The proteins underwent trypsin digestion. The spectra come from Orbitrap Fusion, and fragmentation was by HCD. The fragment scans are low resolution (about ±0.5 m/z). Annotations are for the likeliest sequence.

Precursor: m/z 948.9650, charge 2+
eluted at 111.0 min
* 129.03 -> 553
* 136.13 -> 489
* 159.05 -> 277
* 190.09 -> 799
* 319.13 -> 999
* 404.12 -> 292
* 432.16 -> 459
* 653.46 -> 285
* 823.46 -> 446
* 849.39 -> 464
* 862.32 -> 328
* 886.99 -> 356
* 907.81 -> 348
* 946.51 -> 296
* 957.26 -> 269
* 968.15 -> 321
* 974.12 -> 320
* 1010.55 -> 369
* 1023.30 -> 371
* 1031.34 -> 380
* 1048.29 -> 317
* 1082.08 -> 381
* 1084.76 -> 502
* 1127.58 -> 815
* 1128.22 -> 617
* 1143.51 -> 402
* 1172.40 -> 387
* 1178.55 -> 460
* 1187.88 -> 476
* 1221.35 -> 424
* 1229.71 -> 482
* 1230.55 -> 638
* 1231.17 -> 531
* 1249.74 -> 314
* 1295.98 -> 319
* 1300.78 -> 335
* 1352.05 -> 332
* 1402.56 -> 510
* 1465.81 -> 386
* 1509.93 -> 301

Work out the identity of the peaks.
653.46 → y5
823.46 → y7 +GL
1178.55 → y10 +NLQ
1249.74 → y11 +A
1465.81 → y13 +SE
190.09 → b1 +(+42.01)-M(+15.99)
319.13 → b2 +E
432.16 → b3 +L
946.51 → b8
129.03 → y1-18
404.12 → a3
136.13 → imm Y

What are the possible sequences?
(+42.01)-M(+15.99)ELSEANLQGLTEYLK
Probability correct: 99%

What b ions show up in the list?
b1, b2, b3 and b8.